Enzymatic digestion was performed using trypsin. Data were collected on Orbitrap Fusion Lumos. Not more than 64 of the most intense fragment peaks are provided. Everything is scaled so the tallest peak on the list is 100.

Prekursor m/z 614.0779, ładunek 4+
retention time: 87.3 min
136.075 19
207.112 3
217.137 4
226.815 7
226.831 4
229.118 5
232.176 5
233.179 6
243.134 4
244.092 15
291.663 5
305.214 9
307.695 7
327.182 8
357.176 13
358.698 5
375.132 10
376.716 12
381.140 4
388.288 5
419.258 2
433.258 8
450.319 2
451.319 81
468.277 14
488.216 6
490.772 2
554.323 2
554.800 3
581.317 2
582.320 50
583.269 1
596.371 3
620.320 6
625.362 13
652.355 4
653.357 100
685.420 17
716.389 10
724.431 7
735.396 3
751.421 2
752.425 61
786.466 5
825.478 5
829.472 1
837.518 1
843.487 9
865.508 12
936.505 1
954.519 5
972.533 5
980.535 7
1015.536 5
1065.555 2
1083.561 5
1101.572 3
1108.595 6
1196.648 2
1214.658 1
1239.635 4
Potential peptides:
#1 [+304.2071]-YNAVIDQMLEEGTAYK[+304.2071] (99%)
Precursor neutral mass: 2452.282 Da
Identified fragments: y1+ = 451.32, y2++ = 307.70, y3+ = 685.42, y4+ = 786.47, y5+ = 843.49, y6+ = 972.53, y7+ = 1101.57, y8+ = 1214.66, b1+ = 468.28, b2+ = 582.32, b3+ = 653.36, b4+ = 752.43, b5+ = 865.51, b6+ = 980.54, b7+ = 1108.60, b8+ = 1239.64, y2-H2O+ = 596.37, y5-H2O+ = 825.48, y6-H2O+ = 954.52, y7-H2O+ = 1083.56, y8-H2O+ = 1196.65, b4-NH3+ = 735.40, a2+ = 554.32, a3+ = 625.36, a4+ = 724.43, a5+ = 837.52, int ID = 229.12, int LE = 243.13, int DQ = 244.09, int IDQ = 357.18, int DQM = 375.13, int IDQM = 488.22, immonium Y = 136.08, tag ion = 305.21